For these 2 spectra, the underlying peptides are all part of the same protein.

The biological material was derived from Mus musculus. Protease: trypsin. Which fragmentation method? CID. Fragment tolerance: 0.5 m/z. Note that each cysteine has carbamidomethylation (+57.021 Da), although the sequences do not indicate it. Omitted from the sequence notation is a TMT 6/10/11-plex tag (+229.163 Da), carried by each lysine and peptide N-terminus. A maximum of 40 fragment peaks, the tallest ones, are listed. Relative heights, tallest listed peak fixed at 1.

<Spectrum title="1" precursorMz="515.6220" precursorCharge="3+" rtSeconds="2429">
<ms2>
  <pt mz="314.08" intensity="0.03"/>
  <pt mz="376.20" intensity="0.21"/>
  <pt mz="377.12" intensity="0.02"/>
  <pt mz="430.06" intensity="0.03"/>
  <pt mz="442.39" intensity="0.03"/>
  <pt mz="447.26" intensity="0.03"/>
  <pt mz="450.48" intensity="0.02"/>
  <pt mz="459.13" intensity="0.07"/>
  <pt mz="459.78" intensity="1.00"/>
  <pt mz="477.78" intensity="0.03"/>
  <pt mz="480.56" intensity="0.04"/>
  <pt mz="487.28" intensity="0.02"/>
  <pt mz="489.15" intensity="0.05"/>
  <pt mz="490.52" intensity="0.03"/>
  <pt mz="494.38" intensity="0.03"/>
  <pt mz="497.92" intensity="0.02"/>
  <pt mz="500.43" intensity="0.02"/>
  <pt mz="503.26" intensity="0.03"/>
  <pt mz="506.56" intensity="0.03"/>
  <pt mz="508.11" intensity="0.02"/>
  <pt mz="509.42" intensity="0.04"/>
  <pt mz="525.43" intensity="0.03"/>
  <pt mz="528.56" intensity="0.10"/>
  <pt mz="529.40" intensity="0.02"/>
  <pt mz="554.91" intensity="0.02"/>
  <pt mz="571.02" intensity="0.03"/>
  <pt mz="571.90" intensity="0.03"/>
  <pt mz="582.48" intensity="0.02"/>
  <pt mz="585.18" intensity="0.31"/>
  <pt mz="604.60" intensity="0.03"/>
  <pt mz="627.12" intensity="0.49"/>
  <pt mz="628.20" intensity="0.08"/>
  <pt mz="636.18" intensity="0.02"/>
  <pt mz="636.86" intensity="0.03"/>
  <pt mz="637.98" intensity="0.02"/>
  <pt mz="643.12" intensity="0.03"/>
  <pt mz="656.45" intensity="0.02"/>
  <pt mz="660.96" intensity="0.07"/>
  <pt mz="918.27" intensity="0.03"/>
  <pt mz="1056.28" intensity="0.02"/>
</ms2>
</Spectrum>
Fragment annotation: y1 +K 376.20, y2 +I 489.15, y6 918.27, y6²⁺ 459.78, b5 627.12, b5²⁺ 314.08, b9 1056.28, b10²⁺ +I 585.18, y4-H2O 643.12, b9²⁺ or y8-H2O²⁺ 528.56, y1 isotope 377.12, b5 isotope 628.20
Candidates:
1) GPSGVPCGDIK (firm, 99%)

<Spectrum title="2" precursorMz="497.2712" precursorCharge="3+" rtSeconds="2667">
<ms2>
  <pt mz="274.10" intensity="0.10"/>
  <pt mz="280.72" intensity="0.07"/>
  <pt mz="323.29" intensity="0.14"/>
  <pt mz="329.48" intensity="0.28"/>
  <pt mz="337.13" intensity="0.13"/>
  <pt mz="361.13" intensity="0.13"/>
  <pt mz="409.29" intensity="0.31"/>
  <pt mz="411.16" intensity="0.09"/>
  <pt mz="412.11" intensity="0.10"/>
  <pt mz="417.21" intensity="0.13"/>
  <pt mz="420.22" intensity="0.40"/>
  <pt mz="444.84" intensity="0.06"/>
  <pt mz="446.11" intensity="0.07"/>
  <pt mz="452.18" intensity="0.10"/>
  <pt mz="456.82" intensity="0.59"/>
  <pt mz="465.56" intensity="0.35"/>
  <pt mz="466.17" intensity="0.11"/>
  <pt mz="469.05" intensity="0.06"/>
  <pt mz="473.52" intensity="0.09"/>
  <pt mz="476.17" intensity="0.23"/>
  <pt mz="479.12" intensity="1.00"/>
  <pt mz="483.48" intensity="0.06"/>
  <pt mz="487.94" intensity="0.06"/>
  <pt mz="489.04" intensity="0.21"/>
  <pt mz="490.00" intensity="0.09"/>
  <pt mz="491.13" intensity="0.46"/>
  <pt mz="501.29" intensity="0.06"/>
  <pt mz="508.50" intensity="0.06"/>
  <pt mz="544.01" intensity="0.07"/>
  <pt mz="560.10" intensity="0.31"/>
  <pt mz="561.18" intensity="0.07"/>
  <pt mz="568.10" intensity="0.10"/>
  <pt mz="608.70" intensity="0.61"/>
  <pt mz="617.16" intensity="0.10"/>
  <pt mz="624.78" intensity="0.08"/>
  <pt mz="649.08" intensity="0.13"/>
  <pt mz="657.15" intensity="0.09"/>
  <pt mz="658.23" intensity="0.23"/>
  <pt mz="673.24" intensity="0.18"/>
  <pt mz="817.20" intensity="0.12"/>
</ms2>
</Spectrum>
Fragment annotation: y2 +VR 274.10, y3 +S 361.13, y4 +Q 489.04, y5 +A 560.10, y5²⁺ 280.72, y6 +I 673.24, y6²⁺ 337.13, y7²⁺ +C 417.21, y8²⁺ +L 473.52, b4 544.01, b5 +L 657.15, b6 +C 817.20, b6²⁺ 409.29, b7²⁺ +I 465.56, b8²⁺ +A 501.29, b10²⁺ +QS 608.70, b11²⁺ +V 658.23, b2-H2O 412.11, b3-H2O 469.05, b7-H2O²⁺ 456.82, p-H2O³⁺ 491.13, y4 isotope 490.00, y5 isotope 561.18
Candidates:
1) EAGGLCIAQSVR (firm, 99%)

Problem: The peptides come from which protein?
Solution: Metabotropic glutamate receptor 7 (Grm7, Q68ED2).

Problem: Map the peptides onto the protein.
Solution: GPSGVPCGDIK (61-71), EAGGLCIAQSVR (244-255).

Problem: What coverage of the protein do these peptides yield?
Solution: 23 of 915 residues covered (3%).